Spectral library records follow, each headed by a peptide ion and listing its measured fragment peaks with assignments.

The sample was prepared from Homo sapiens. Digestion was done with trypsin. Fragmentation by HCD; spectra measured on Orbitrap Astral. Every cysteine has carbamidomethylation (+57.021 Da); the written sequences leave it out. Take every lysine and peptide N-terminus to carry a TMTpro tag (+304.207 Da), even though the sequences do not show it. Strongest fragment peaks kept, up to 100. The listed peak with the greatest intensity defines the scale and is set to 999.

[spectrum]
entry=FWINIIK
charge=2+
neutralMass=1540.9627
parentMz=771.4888
157.132 : 126
167.096 : 217
169.132 : 144
171.113 : 235
174.092 : 143
182.130 : 214
183.075 : 274
193.112 : 266
200.138 : 138
205.101 : 185
219.112 : 104
222.156 : 108
226.118 : 470
228.133 : 109
229.081 : 92
230.170 : 641
233.180 : 270
258.835 : 92
262.106 : 93
273.179 : 162
285.142 : 315
296.197 : 134
305.213 : 383 "whole tag"
323.224 : 286
331.129 : 155
360.137 : 166
385.185 : 159
389.293 : 157
390.302 : 316
401.748 : 435
418.278 : 342
441.187 : 375
451.321 : 716 "y1"
452.280 : 999 "b1"
466.155 : 478
469.226 : 193
484.242 : 294
499.252 : 338
512.232 : 339
514.251 : 198
529.362 : 262
545.362 : 205
590.381 : 108
606.371 : 160
622.347 : 241
637.414 : 159
638.368 : 96 "b2"
639.370 : 102
657.328 : 429
662.421 : 406
677.484 : 197 "y3"
686.461 : 163
723.455 : 165 "a3"
728.428 : 254
739.096 : 625
742.458 : 392
768.496 : 274
774.469 : 444
791.531 : 291 "y4"
809.362 : 259
837.499 : 380
865.483 : 556 "b4"
904.612 : 194 "y5"
965.447 : 187
978.361 : 224
978.576 : 307 "b5"
1029.485 : 613
1053.092 : 790
1060.601 : 135
1074.630 : 294 "b6-NH3"
1091.649 : 96 "b6"
1237.752 : 199
1381.852 : 257
1383.841 : 224
1436.646 : 399
Confidence: 99%